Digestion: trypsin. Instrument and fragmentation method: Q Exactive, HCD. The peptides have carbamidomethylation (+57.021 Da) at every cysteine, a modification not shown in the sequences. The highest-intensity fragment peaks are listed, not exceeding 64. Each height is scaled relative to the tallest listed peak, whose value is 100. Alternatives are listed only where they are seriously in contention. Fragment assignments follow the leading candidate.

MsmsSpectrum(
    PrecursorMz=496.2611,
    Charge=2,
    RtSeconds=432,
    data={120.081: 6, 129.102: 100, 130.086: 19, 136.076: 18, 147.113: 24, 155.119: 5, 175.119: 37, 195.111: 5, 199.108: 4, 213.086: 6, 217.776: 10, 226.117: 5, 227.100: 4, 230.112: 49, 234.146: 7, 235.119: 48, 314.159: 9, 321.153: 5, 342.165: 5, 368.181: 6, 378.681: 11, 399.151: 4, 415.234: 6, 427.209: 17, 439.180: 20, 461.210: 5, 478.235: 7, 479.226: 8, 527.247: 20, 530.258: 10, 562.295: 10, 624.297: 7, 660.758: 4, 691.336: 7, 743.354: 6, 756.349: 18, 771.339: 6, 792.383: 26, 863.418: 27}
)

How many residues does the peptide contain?
It has 10 residues.

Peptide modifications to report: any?
No, none.

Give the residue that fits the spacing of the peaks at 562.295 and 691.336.
The observed gap, 129.041, agrees with the residue mass of glutamate (E), 129.043.

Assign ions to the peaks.
mz,ion
175.119,y1
562.295,y6
691.336,y7
792.383,y8
863.418,y9

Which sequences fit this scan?
#1 KATEGSGSVR, probability 99%

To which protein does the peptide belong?
E3 UFM1-protein ligase 1 (Ufl1, Q8CCJ3), residues 424 to 433.